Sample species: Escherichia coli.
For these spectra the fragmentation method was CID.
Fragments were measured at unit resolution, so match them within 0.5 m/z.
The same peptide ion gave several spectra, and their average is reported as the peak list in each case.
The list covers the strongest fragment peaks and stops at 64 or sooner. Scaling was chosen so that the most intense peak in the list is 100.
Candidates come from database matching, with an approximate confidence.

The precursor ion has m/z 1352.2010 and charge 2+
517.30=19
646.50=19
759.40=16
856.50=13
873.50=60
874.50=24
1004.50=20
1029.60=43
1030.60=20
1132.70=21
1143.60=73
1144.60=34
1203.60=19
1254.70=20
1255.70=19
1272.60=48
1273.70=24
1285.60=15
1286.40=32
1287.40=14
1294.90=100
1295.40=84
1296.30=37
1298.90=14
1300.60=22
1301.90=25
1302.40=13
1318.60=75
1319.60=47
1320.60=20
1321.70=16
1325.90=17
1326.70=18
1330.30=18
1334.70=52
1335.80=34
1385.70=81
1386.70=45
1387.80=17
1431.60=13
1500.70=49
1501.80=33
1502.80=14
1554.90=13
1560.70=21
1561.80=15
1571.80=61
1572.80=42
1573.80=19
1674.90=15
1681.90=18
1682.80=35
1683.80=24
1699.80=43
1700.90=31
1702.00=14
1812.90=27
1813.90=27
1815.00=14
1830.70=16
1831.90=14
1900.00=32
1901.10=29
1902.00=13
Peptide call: DKLAQFTSLQADLENGVNLEQTIR
Reliability: 0.99
Intensity explained: 71% | Backbone bonds with an ion: 13 of 23 | From protein: Formate acetyltransferase 1 (pflB, P09373) | Protein's organism: Escherichia coli | Residues whose order the peaks leave open: K2-T7, S8-L9, G16-V17, Q21-R24
Fragment assignments:
517.30=19 (y4)
646.50=19 (y5)
759.40=16 (y6)
856.50=13 (y7-NH3)
873.50=60 (y7)
874.50=24 (y7 M+1)
1004.50=20 (b9)
1029.60=43 (y9)
1030.60=20 (y9 M+1)
1132.70=21 (b10)
1143.60=73 (y10)
1144.60=34 (y10 M+1)
1203.60=19 (b11)
1254.70=20 (y11-H2O)
1255.70=19 (y11-H2O M+1)
1272.60=48 (y11)
1273.70=24 (y11 M+1)
1285.60=15 (y23-H2O^2+)
1286.40=32 (?)
1287.40=14 (?)
1294.90=100 (y23^2+)
1295.40=84 (?)
1296.30=37 (?)
1298.90=14 (?)
1300.60=22 (b12-H2O)
1301.90=25 (?)
1302.40=13 (?)
1318.60=75 (b12)
1319.60=47 (b12 M+1)
1320.60=20 (?)
1321.70=16 (?)
1325.90=17 (?)
1326.70=18 (?)
1330.30=18 (?)
1334.70=52 (?)
1335.80=34 (?)
1385.70=81 (y12)
1386.70=45 (y12 M+1)
1387.80=17 (?)
1431.60=13 (b13)
1500.70=49 (y13)
1501.80=33 (y13 M+1)
1502.80=14 (?)
1554.90=13 (?)
1560.70=21 (b14)
1561.80=15 (b14 M+1)
1571.80=61 (y14)
1572.80=42 (y14 M+1)
1573.80=19 (?)
1674.90=15 (b15)
1681.90=18 (y15-H2O)
1682.80=35 (y15-NH3)
1683.80=24 (y15-NH3 M+1)
1699.80=43 (y15)
1700.90=31 (y15 M+1)
1702.00=14 (?)
1812.90=27 (y16 or b17-H2O)
1813.90=27 (?)
1815.00=14 (?)
1830.70=16 (?)
1831.90=14 (?)
1900.00=32 (y17)
1901.10=29 (y17 M+1)
1902.00=13 (?)